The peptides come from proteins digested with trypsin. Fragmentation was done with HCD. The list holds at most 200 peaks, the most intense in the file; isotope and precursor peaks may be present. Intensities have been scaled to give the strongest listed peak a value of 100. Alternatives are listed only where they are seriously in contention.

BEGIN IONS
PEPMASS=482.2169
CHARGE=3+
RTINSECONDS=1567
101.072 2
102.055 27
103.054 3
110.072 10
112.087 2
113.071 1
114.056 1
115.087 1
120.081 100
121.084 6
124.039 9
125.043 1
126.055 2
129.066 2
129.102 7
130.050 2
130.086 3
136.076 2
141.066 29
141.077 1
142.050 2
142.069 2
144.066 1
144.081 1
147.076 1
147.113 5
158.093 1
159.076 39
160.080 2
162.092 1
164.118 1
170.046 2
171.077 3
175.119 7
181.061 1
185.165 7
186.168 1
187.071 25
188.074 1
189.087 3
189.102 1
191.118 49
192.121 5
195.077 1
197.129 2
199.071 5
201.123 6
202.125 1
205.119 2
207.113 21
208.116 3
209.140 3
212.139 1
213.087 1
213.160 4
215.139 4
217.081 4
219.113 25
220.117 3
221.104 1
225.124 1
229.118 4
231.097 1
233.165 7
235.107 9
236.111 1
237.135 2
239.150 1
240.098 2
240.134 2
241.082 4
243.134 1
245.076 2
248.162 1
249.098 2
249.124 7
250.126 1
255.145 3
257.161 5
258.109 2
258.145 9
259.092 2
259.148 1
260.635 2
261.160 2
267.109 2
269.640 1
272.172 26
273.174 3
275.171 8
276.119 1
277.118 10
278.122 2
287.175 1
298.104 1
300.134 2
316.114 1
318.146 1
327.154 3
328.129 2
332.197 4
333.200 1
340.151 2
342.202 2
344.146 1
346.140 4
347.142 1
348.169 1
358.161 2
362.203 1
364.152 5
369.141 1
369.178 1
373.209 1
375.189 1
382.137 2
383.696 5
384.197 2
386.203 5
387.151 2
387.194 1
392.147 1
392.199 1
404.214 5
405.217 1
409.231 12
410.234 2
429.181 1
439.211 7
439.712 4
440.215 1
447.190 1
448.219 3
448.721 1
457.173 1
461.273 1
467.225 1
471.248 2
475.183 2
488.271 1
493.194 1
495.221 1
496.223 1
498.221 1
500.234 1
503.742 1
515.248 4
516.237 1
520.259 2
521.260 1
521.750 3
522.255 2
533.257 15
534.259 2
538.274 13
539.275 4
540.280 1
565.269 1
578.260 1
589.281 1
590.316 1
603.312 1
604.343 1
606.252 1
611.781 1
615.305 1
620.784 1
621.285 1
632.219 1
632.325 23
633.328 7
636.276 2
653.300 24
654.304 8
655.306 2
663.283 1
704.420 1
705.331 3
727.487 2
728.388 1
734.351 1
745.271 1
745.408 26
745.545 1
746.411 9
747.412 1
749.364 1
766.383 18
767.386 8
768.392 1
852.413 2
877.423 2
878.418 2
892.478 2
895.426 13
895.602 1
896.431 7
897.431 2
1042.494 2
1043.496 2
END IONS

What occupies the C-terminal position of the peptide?
Arginine, i.e. R.

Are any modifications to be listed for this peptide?
No, nothing to report.

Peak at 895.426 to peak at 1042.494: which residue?
Subtraction gives 147.068, which matches the residue mass of phenylalanine (F) (147.068).

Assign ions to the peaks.
120.08 = imm(F), 159.08 = a_2, 102.06 = imm(E), 272.17 = y_2, 187.07 = b_2, 653.30 = y_5, 207.11 = int. SF-CO, 766.38 = y_6, 895.43 = y_7, 538.27 = y_4, 409.23 = y_3, 277.12 = int. FE, 110.07 = imm(H), 235.11 = int. SF, 654.30 = y_5 iso1, 767.39 = y_6 iso1, 175.12 = y_1, 249.12 = int. FE-CO, 896.43 = y_7 iso1, 439.21 = y_7-H2O(2+), 121.08 = imm(F) iso1, 201.12 = int. ID-CO, 199.07 = int. ES-H2O, 383.70 = y_6(2+), 364.15 = int. ESF, 346.14 = int. ESF-H2O, 241.08 = int. EE-H2O, 439.71 = y_7-H2O(2+) iso1, 539.28 = y_4 iso1, 215.14 = int. EI-CO, 229.12 = int. ID, 217.08 = int. ES, 208.12 = int. SF-CO iso1, 255.15 = y_2-NH3, 448.22 = y_7(2+), 327.15 = y_5(2+), 273.17 = y_2 iso1, 521.75 = y_8(2+), 189.09 = int. ES-CO, 410.23 = y_3 iso1, 160.08 = a_2 iso1, 877.42 = y_7-H2O, 1042.49 = y_8, 249.10 = int. EH-H2O, 358.16 = int. EID, 340.15 = int. EID-H2O, 259.09 = int. EE, 245.08 = int. DE, 522.26 = y_8(2+) iso1, 897.43 = y_7 iso2, 260.64 = y_4-H2O(2+), 636.28 = y_5-NH3, 520.26 = y_4-H2O, 267.11 = int. EH, 278.12 = int. FE iso1, 382.14 = int. DEH, 1043.50 = y_8 iso1, 205.12 = y_3(2+), 112.09 = imm(R-NH3), 384.20 = y_6(2+) iso1, 655.31 = y_5 iso2, 565.27 = y_9(2+), 269.64 = y_4(2+), 188.07 = b_2 iso1, 768.39 = y_6 iso2, 440.22 = y_7-H2O(2+) iso2, 448.72 = y_7(2+) iso1, 495.22 = int. IDEH, 236.11 = int. SF iso1, 318.15 = y_5-H2O(2+), 493.19 = int. EESF, 316.11 = b_3, 158.09 = y_1-NH3, 521.26 = y_4-H2O iso1, 231.10 = int. EE-CO, 347.14 = int. ESF-H2O iso1, 620.78 = y_10-H2O(2+), 621.29 = y_10-H2O(2+) iso1, 540.28 = y_4 iso2, 243.13 = int. EI, 225.12 = int. EI-H2O, 496.22 = int. IDEH iso1, 250.13 = int. FE-CO iso1, 298.10 = b_3-H2O, 202.13 = int. ID-CO iso1, 749.36 = y_6-NH3

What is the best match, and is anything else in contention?
GEESFEIDEHPR (confidence 99%)
Likely interfering peptide: AFLVEEQK (2+, m/z 482.26): 147.11 = y_1, 219.11 = b_2, 275.17 = y_2, 332.20 = b_3, 404.21 = y_3, 533.26 = y_4, 632.33 = y_5, 745.41 = y_6, 892.48 = y_7